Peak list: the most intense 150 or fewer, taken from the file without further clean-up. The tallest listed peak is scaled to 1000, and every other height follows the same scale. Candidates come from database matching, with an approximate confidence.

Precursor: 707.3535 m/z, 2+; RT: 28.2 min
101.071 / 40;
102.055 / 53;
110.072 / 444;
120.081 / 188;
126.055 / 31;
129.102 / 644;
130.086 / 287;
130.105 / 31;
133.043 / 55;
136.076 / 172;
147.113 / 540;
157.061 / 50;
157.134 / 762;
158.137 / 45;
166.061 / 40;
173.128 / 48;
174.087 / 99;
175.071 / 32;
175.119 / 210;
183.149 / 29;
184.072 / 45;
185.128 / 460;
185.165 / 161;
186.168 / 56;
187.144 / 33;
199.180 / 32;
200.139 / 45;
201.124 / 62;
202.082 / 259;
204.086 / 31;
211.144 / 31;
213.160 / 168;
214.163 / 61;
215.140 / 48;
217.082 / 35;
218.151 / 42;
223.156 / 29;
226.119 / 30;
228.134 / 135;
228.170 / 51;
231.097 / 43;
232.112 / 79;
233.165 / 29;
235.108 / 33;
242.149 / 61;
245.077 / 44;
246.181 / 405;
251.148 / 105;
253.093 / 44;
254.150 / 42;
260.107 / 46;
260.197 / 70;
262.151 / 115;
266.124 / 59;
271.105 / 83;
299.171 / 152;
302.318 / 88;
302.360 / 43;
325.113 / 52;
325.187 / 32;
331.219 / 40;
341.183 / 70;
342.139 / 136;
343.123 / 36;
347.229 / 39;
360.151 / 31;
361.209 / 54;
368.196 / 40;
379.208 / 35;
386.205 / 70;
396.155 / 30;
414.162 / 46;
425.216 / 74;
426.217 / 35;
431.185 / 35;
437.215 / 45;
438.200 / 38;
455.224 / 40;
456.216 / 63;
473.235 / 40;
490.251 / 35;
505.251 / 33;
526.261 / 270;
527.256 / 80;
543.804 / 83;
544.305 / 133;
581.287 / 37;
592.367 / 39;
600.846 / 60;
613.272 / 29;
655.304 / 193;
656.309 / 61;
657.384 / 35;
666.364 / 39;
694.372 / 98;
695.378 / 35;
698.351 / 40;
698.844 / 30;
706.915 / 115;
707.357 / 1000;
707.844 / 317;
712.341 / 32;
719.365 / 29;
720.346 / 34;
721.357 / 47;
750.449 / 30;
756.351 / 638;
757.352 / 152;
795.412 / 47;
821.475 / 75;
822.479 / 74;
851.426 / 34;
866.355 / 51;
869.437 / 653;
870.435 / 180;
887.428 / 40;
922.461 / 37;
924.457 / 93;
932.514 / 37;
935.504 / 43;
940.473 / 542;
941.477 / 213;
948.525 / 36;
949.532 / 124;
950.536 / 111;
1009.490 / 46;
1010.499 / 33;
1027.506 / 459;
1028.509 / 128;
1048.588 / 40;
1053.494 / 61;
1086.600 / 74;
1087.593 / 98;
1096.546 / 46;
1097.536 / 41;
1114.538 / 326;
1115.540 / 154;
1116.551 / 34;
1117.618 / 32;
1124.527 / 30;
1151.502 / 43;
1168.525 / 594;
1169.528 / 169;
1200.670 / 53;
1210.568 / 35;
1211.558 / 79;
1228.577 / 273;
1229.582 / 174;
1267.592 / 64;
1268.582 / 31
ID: RFNYLTEEDVK (confidence 0.95)
Formula: C63H96N16O21
Monoisotopic mass: 1412.6936 Da
Precursor error: -0.8 ppm
Bond coverage: 7 of 10
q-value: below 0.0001
Observed mass: 1412.692 Da
Fragment ions: 102.06 Imm-E, 120.08 Imm-F, 129.10 y_1-H2O, 130.09 y_1-NH3, 130.11 y_1-H2O isotope, 136.08 Imm-Y, 147.11 y_1, 228.17 y_2-H2O, 246.18 y_2, 361.21 y_3, 490.25 y_4, 527.26 b_8++, 581.29 b_4, 694.37 b_5, 695.38 b_5 isotope, 698.35 parent-H2O++, 698.84 parent-NH3++, 707.36 parent++, 720.35 y_6, 795.41 b_6, 924.46 b_7, 1053.49 b_8, 1151.50 b_9-NH3, 1168.53 b_9, 1169.53 b_9 isotope, 1267.59 b_10

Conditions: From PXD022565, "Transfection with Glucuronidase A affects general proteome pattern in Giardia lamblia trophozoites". This one is from Giardia duodenalis assemblage B. Sample conditions: strain: WBC6; material: trophozoites; genotype: wild type (untransfected); medium: modified TYI-S-33. Proteolysis: trypsin. The mass spectrometer used was Q Exactive HF, with HCD as the fragmentation method.